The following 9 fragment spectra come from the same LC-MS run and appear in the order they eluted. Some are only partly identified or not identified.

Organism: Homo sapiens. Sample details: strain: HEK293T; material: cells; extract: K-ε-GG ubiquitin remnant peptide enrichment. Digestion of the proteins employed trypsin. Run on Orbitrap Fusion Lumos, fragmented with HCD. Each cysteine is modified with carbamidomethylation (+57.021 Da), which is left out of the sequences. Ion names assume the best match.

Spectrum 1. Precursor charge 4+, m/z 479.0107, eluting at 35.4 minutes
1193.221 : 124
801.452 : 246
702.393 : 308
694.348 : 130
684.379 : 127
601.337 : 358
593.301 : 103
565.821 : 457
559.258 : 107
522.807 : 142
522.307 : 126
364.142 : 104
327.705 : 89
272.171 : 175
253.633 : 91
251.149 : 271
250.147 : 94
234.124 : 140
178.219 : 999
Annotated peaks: y2 (272.171), y6 (702.393), y7 (801.452), y8^2+ (522.307), y9^2+ (565.821), y10^2+ (601.337), b2 (251.149), y6-H2O (684.379), b6-H2O (593.301), b7-H2O (694.348), y8^2+ iso1 (522.807)
Assignment: LHATTSTASK[+114.0429]VNTSKPR, highly likely, 85%
Precursor neutral mass: 1912.014 Da; Stretches of unproven order: L1-H2, A3-T7, N12-K15, P16-R17

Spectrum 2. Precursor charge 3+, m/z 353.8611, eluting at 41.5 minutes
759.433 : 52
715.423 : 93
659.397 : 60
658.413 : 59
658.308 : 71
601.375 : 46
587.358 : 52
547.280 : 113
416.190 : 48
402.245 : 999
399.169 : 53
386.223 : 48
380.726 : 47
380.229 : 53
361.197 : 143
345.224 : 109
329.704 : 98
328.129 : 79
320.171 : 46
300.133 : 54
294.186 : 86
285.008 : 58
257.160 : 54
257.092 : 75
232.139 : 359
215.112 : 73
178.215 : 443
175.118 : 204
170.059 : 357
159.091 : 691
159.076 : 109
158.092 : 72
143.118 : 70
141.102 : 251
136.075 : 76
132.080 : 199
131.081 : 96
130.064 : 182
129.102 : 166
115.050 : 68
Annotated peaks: y1 (175.118), y2 (232.139), y3 (345.224), y4 (402.245), y6 (715.423), b4 (416.190), y1-NH3 (158.092), y2-NH3 (215.112), int SA-CO (131.081), int SA (159.076), immonium W (159.091)
Assignment: WSAAK[+114.0429]GIGR, almost certain, 99%
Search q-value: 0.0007; Precursor neutral mass: 1058.561 Da; Stretches of unproven order: W1-A3

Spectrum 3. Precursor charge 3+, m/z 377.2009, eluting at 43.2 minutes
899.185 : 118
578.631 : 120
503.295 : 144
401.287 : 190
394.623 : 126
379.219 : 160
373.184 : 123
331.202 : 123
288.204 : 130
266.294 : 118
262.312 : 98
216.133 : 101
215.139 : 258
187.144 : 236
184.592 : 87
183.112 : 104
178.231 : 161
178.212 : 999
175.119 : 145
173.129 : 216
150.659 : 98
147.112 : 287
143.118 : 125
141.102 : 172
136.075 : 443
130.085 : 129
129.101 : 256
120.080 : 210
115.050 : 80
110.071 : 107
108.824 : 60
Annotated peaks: none made
Assignment: unidentified
Precursor neutral mass: 1128.581 Da

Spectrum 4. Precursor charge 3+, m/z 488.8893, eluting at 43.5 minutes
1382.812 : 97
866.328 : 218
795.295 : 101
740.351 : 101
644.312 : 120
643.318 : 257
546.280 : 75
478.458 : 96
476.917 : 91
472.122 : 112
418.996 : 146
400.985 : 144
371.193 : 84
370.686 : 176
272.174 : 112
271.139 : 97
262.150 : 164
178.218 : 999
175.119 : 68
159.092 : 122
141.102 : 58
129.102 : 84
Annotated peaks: y1 (175.119), y2 (262.150), y6 (795.295), y7 (866.328), a2 (272.174), immonium W (159.092)
Assignment: WLGK[+114.0429]AEECDSR, highly likely, 90%
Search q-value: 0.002; Precursor neutral mass: 1463.646 Da; Stretches of unproven order: W1-K4, E6-D9

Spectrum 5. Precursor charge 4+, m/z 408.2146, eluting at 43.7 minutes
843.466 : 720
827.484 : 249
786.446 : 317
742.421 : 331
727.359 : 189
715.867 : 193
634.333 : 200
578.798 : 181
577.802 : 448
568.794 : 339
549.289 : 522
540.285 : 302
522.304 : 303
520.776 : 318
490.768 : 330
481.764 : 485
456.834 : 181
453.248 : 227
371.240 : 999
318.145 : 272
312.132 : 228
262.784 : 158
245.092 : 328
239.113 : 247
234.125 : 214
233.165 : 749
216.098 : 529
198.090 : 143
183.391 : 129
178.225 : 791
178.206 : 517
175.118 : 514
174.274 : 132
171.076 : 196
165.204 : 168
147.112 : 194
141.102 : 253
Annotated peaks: y1 (175.118), y3 (371.240), y5 (742.421), y6 (843.466), y7^2+ (490.768), y9^2+ (577.802), y10^2+ (634.333), b2 (216.098), y7-H2O^2+ (481.764), y9-H2O^2+ (568.794), b2-H2O (198.090), int SSH (312.132)
Assignment: TNFISSHTEK[+114.0429]PVR, almost certain, 99%
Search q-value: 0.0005; Precursor neutral mass: 1628.829 Da; Stretches of unproven order: T1-N2, E9-K10, P11-V12

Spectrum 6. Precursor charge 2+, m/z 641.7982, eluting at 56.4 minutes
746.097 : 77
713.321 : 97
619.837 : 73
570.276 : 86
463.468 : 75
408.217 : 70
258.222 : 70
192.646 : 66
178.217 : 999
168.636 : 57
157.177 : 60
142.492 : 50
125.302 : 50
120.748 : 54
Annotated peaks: none made
Assignment: no confident match
Precursor neutral mass: 1281.582 Da

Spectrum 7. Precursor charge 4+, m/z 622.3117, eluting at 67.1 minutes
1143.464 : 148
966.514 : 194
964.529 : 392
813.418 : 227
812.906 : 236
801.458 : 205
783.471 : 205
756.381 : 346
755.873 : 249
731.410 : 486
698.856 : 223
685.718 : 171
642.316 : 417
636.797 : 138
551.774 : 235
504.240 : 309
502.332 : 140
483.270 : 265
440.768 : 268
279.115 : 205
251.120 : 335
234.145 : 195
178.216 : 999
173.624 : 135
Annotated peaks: y3 (502.332), y5 (731.410), b8^2+ (504.240), b10^2+ (642.316), b11^2+ (698.856), b12^2+ (755.873), b13^2+ (812.906), b9-H2O^2+ (551.774), b12^2+ iso1 (756.381)
Assignment: [+42.0106]-MDIRPNHTIYINNMNDK[+114.0429]IK, highly likely, 85%
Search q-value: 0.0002; Precursor neutral mass: 2485.218 Da; Stretches of unproven order: M1-T8, I9-Y10, N15-D16, K17-K19

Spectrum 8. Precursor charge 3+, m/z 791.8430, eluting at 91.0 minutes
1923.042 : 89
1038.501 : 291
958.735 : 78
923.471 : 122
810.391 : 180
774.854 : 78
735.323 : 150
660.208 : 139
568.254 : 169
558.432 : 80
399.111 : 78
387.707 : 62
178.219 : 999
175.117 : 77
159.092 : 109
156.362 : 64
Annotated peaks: none made
Assignment: unidentified
Precursor neutral mass: 2372.507 Da

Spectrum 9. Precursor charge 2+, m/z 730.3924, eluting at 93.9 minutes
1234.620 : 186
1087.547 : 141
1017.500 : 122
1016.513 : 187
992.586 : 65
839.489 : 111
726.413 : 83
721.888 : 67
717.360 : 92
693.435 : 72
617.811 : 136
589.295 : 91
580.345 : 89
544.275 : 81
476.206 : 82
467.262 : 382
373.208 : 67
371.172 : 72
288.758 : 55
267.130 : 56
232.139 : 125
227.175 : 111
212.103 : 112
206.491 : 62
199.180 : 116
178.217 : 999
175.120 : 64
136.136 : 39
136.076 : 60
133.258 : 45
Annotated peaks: none made
Assignment: not identified
Precursor neutral mass: 1458.770 Da